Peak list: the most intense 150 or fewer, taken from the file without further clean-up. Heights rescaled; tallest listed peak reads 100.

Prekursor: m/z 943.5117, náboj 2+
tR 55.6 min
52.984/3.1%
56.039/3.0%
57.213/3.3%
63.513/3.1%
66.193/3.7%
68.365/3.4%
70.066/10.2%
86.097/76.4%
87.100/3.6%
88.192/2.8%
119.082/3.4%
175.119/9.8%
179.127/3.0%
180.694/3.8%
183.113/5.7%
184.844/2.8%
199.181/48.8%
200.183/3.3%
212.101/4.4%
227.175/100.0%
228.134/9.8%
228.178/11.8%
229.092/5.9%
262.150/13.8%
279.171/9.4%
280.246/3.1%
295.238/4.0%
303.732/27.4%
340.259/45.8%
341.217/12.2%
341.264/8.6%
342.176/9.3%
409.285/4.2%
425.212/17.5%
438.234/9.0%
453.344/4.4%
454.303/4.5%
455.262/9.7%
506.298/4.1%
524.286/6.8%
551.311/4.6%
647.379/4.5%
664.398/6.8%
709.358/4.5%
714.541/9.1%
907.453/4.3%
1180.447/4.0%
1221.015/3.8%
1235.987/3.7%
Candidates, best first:
1) LIILNNPSNPTGQVYSR [99%]
Elemental formula: C83H136N24O26
Precursor error: +1.6 ppm
Matched intensity: 77%
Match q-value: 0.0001
Observed mass: 1885.009 Da
Fragment assignments:
ion	m/z
Imm-P	70.066
Imm-L/I	86.097
Imm-L/I isotope	87.100
y1	175.119
a2	199.181
a2 isotope	200.183
int. NP	212.101
b2	227.175
int. LN	228.134
b2 isotope	228.178
int. NN	229.092
y2	262.150
b3	340.259
int. ILN	341.217
b3 isotope	341.264
int. LNN	342.176
y3	425.212
b4	453.344
int. IILN	454.303
int. ILNN	455.262
y4	524.286
b6-NH3	664.398
y6	709.358
y8	907.453

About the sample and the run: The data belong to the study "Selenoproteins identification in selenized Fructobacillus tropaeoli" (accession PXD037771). Sample source (organism): Fructobacillus tropaeoli. Sample conditions: strain: CRL 2034; material: cell-free extract; medium: MRSf; time: 24 h growth; extract: size-exclusion chromatography selenium peak fraction, trypsin digest. Digestion protease: trypsin. The mass spectrometer used was Q Exactive HF, with HCD as the fragmentation method.